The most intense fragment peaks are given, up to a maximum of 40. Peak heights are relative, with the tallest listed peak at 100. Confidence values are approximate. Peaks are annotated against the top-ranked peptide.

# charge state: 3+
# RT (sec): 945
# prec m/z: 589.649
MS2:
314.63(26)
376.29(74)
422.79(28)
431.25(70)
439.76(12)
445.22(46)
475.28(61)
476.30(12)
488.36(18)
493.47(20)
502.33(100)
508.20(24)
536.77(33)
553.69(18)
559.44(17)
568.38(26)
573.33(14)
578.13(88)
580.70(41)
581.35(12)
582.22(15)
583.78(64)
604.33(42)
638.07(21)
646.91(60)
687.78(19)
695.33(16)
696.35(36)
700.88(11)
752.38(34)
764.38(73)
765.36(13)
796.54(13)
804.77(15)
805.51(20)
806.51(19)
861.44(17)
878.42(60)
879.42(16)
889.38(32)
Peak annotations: [(376.29, "y1 +K[+229.1629]"), (475.28, "y2 +V"), (604.33, "y3 +E"), (764.38, "y4 +C[+57.0215]"), (878.42, "y5 +N"), (439.76, "y5^2"), (508.20, "y6^2 +H"), (536.77, "y7^2 +G"), (700.88, "y10^2 +TIN"), (581.35, "b3 +[+229.1629]-HTI"), (695.33, "b4 +N"), (752.38, "b5 +G"), (889.38, "b6 +H"), (445.22, "b6^2"), (502.33, "b7^2 +N"), (582.22, "b8^2 +C[+57.0215]"), (646.91, "b9^2 +E"), (696.35, "b10^2 +V"), (493.47, "b7-H2O^2"), (573.33, "b8-H2O^2"), (687.78, "b10-NH3^2 or b10-H2O^2"), (861.44, "y5-NH3 or a6"), (583.78, "precursor-H2O^3"), (476.30, "y2 13C"), (765.36, "y4 13C"), (879.42, "y5 13C")]
ID: [+229.1629]-HTINGHNC[+57.0215]EVK[+229.1629] (confidence 99%)
Chemical formula: C69[13C]8H125N21[15N]2O22S; Monoisotopic mass: 1765.9299 Da; Matched intensity: 68%; Precursor neutral mass: 1765.925 Da; Residues whose order the peaks leave open: T2-I3

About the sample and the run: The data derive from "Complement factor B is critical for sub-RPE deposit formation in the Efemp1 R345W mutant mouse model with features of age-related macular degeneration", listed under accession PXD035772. The sample material stems from Mus musculus. The proteins had been digested by trypsin. The mass spectrometer used was Orbitrap Fusion Lumos, with CID as the fragmentation method. Fragments were measured at unit resolution, so match them within 0.5 m/z.